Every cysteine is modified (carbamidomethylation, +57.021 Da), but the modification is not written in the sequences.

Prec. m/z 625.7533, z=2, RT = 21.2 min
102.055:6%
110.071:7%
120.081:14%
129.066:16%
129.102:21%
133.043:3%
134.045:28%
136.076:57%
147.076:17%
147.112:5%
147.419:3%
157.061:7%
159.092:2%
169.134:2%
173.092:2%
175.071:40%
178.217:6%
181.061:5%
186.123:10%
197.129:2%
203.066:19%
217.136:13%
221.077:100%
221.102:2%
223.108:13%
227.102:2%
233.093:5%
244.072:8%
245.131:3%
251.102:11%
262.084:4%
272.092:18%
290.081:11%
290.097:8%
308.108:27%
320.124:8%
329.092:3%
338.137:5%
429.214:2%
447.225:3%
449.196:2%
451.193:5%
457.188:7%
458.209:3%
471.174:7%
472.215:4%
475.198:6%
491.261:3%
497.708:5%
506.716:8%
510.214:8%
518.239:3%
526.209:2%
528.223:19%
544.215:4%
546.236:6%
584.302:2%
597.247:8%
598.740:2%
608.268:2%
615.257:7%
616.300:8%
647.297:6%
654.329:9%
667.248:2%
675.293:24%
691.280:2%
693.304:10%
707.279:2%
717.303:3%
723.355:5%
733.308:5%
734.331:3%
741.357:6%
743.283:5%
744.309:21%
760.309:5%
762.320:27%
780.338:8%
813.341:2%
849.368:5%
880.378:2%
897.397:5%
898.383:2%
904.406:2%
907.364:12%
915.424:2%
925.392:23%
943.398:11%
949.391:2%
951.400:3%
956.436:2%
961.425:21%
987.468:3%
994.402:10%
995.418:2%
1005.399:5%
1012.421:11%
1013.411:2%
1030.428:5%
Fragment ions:
134.045 y1
221.077 y2
308.108 y3
471.174 y4
904.406 y8
961.425 y9
290.081 b2
475.198 b4
546.236 b5
693.304 b6
780.338 b7
943.398 b8
1030.428 b9
203.066 y2-H2O
290.097 y3-H2O
329.092 b3-H2O
457.188 b4-H2O
528.223 b5-H2O
675.293 b6-H2O
762.320 b7-H2O
925.392 b8-H2O
1012.421 b9-H2O
1013.411 b9-NH3
506.716 b9-H2O 2+
102.055 a1
262.084 a2
518.239 a5
147.076 int SS-CO
157.061 int SS-H2O
175.071 int SS
186.123 int GK
223.108 int SY-CO
233.093 int SY-H2O
251.102 int SY
320.124 int SYS-H2O
338.137 int SYS
120.081 immonium F
133.043 immonium C(cam)
136.076 immonium Y
Best hit: ECGKAFSYSSD
Estimated probability: 99%
Close rivals: none found
Modifications: only the fixed ones | Chemical formula: C52H75N13O21S | Error: -0.1 ppm | Backbone bonds with an ion: 9 of 10 | Observed mass: 1249.492 Da | Specificity: one end was not made by the enzyme | Residues the ladder does not order: E1-C2

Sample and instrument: Experimental condition: run type: standard; material: synthetic tryptic peptide pool. Fragmentation was carried out by HCD, with Orbitrap Fusion ETD as the instrument. These are synthetic peptides, not a digest.